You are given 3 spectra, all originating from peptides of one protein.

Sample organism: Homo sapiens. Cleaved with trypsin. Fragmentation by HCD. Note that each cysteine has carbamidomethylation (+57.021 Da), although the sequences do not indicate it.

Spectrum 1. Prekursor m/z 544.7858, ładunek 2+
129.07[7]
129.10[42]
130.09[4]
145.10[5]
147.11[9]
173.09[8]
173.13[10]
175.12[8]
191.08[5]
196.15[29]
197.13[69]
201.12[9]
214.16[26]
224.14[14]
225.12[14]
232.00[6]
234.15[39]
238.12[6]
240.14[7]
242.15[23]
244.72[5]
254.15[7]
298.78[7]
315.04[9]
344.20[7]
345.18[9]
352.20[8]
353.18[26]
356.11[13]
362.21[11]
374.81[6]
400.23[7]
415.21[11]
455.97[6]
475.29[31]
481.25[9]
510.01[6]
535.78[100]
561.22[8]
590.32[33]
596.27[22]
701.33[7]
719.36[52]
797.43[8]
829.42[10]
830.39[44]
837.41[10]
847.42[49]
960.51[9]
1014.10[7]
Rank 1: QLQEDLQSK
Assignment confidence: firm
Other contenders: none close
Peak annotations:
  129.10 y_1-18
  130.09 y_1-17
  147.11 y_1
  214.16 a_2
  224.14 b_2-18
  225.12 b_2-17
  234.15 y_2
  242.15 b_2
  344.20 y_3-18
  345.18 y_3-17
  352.20 b_3-18
  353.18 b_3-17
  362.21 y_3
  415.21 y_7-18^2
  475.29 y_4
  481.25 b_4-18
  535.78 p-18^2
  590.32 y_5
  596.27 b_5-18
  719.36 y_6
  829.42 y_7-18
  830.39 y_7-17
  837.41 b_7-18
  847.42 y_7
  960.51 y_8

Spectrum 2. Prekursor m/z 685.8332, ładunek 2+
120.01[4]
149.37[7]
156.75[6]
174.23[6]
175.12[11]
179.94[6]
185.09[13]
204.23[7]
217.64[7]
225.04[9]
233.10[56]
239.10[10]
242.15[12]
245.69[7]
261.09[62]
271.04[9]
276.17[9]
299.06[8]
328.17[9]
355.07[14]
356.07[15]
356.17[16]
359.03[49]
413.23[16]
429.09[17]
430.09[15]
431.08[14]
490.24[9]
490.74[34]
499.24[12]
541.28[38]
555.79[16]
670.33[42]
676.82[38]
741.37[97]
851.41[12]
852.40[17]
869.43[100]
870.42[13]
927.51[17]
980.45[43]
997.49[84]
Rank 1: EMIQQAEQHTR
Assignment confidence: firm
Other contenders: none close
Peak annotations:
  175.12 y_1
  233.10 a_2
  242.15 internal IQ
  261.09 b_2
  276.17 y_2
  356.17 b_3-18
  413.23 y_3
  490.24 y_8-18^2
  490.74 y_8-17^2
  499.24 y_8^2
  541.28 y_4
  555.79 y_9^2
  670.33 y_5
  676.82 p-18^2
  741.37 y_6
  851.41 y_7-18
  852.40 y_7-17
  869.43 y_7
  980.45 y_8-17
  997.49 y_8

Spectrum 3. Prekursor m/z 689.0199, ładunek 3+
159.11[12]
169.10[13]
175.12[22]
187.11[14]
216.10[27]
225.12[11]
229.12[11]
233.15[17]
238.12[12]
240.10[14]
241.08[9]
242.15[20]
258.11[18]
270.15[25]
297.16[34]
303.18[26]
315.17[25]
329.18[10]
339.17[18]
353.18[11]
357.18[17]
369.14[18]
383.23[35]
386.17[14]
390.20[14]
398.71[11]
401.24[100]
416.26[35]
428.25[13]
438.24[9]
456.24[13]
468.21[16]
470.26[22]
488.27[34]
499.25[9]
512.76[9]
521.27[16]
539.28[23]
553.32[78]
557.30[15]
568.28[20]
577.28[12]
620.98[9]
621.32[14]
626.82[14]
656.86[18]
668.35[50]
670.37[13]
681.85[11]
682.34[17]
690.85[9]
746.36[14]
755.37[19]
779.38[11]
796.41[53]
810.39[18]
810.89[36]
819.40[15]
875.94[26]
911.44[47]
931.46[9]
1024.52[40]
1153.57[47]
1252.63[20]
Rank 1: VSQLQEQVELDQN(deam)HLQR
Assignment confidence: firm
Other contenders: none close
Peak annotations:
  159.11 a_2
  169.10 b_2-18
  175.12 y_1
  187.11 b_2
  216.10 internal SQ
  229.12 internal VE
  240.10 internal QE-18
  242.15 internal QL
  258.11 internal QE
  297.16 b_3-18
  303.18 y_2
  315.17 b_3
  329.18 internal SQL
  339.17 internal EQV-18
  357.18 internal EQV
  386.17 internal QEQ
  390.20 y_6-17^2
  398.71 y_6^2
  416.26 y_3
  428.25 b_4
  470.26 internal QVEL
  499.25 internal QLQE
  512.76 y_8^2
  539.28 b_5-17
  553.32 y_4
  568.28 y_9-18^2
  577.28 y_9^2
  626.82 y_10^2
  668.35 y_5
  681.85 y_11-18^2
  682.34 y_11-17^2
  690.85 y_11^2
  746.36 y_12-18^2
  755.37 y_12^2
  779.38 y_6-17
  796.41 y_6
  810.39 y_13-18^2
  810.89 y_13-17^2
  819.40 y_13^2
  875.94 y_14^2
  911.44 y_7
  931.46 y_15-17^2
  1024.52 y_8
  1153.57 y_9
  1252.63 y_10

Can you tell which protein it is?
Coiled-coil domain-containing protein 27 (CCDC27, Q2M243).

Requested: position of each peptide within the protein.
VSQLQEQVELDQNHLQR (533-549), QLQEDLQSK (552-560), EMIQQAEQHTR (562-572).

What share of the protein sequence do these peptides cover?
37 of its 656 residues (6%).